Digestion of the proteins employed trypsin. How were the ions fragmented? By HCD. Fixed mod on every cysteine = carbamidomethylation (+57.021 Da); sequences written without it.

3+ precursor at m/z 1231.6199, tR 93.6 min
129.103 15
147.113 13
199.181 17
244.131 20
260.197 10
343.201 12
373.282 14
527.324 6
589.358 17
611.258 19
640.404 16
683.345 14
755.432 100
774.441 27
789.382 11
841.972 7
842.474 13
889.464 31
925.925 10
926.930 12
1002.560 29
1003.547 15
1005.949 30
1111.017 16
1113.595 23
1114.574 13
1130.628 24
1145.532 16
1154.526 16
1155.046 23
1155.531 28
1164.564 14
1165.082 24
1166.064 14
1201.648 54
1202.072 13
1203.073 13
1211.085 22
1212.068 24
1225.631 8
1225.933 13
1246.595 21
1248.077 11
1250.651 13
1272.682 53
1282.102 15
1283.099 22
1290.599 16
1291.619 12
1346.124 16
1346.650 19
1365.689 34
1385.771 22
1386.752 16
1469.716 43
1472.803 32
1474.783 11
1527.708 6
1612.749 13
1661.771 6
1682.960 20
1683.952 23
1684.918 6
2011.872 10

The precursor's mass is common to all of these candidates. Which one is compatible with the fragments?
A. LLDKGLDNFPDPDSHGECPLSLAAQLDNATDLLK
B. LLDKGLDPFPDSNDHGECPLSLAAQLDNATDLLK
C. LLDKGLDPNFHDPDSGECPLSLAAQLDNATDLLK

Candidate C: LLDKGLDPNFHDPDSGECPLSLAAQLDNATDLLK. Matched b and y ions stand at 28 for A, 26 for B and 32 for C.

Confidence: 99%
What each peak is: y(1) at 147.113 | y(2) at 260.197 | y(3) at 373.282 | y(5) at 589.358 | y(7) at 774.441 | y(8) at 889.464 | y(9) at 1002.560 | y(11) at 1201.648 | y(12) at 1272.682 | y(13) at 1385.771 | y(14) at 1472.803 | y(16) at 1682.960 | y(16)²⁺ at 841.972 | y(22)²⁺ at 1164.564 | y(24)²⁺ at 1290.599 | y(27)²⁺ at 1469.716 | b(5) at 527.324 | b(6) at 640.404 | b(7) at 755.432 | b(10) at 1113.595 | b(11) at 1250.651 | b(12) at 1365.689 | b(12)²⁺ at 683.345 | b(14)²⁺ at 789.382 | b(17)²⁺ at 925.925 | b(18)²⁺ at 1005.949 | b(20)²⁺ at 1111.017 | b(21)²⁺ at 1154.526 | b(22)²⁺ at 1211.085 | b(23)²⁺ at 1246.595 | b(24)²⁺ at 1282.102 | b(25)²⁺ at 1346.124 | y(1)-H2O at 129.103 | b(21)-H2O²⁺ at 1145.532 | b(22)-H2O²⁺ at 1202.072 | a(2) at 199.181 | parent-NH3³⁺ at 1225.933 | internal DK at 244.131 | internal SLAA at 343.201 | internal PNFHD at 611.258 | y(16)²⁺ 13C at 842.474 | y(16) 13C at 1683.952